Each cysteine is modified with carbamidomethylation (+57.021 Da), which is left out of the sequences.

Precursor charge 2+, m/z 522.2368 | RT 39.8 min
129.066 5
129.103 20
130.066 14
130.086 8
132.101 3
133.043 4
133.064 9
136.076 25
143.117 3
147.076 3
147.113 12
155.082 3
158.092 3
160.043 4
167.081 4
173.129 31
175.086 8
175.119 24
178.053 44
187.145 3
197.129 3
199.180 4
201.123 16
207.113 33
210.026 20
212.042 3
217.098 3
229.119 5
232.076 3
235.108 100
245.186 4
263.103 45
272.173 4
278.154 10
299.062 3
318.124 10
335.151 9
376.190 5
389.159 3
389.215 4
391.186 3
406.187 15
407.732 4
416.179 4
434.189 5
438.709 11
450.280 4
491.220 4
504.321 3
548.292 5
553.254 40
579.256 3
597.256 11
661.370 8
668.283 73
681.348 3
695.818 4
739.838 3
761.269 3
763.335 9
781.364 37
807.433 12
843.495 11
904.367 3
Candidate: DFIDFACR [99%]
PTMs: only the fixed ones
Formula: C46H66N12O14S
Matched intensity: 50%
Bond coverage: 6 of 7
Precursor neutral mass: 1042.459 Da
Annotation: imm. C(cam) = 133.043, y(1)-NH3 = 158.092, y(1) = 175.119, int ID-CO = 201.123, int ID = 229.119, int AC = 232.076, a(2) = 235.108, b(2) = 263.103, y(2)-NH3 = 318.124, y(2) = 335.151, b(3) = 376.190, y(3)-NH3 = 389.159, y(6)(2+) = 391.186, y(3) = 406.187, b(4) = 491.220, y(4) = 553.254, y(5) = 668.283, y(6) = 781.364

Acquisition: Taxonomy: Dictyostelium discoideum. The sample: strain: AX3; genotype: wild type; treatment: immunoprecipitation with anti-O-Ser-fucose antibody; extract: anti-FOS immunoprecipitate. The protease here was trypsin. Measured on Q Exactive Plus (HCD).